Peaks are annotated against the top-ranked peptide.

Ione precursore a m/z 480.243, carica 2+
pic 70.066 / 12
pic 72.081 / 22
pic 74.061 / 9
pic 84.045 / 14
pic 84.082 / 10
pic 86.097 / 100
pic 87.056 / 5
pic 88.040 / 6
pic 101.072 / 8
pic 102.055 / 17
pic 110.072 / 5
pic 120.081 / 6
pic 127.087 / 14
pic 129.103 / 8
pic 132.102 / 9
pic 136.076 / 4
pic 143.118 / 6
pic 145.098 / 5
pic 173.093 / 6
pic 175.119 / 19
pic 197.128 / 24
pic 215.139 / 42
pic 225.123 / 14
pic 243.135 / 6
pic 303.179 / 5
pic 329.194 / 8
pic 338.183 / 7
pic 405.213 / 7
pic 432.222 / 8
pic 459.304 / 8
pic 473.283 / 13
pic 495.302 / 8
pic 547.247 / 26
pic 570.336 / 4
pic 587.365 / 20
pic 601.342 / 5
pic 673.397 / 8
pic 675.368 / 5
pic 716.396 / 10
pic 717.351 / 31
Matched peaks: 175.119 y(1) +R; 303.179 y(2) +Q; 432.222 y(3) +E; 547.247 y(4) +D; 717.351 y(6) +GL; 243.135 b(2) +EL; 225.123 b(2)-H2O; 102.055 a(1); 215.139 a(2); 84.045 immonium E-H2O; 86.097 immonium L/I; 88.040 immonium D; 101.072 immonium Q
Best hit: ELGLDEQR
Confidence in the match: 99%
Calculated mass: 958.4720 Da; Share of listed intensity explained: 54%; Backbone bonds with an ion: 5 of 7; Order taken from the database: E1-L2, G3-L4

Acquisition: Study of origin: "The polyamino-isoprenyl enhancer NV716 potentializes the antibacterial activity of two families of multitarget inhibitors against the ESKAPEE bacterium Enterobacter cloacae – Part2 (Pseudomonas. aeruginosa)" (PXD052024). Taxonomy: Pseudomonas aeruginosa BWHPSA046. Protease used: trypsin. The peptides were measured on Q Exactive Plus. Fragment peaks have been charge-reduced to 1+ wherever their charge could be determined.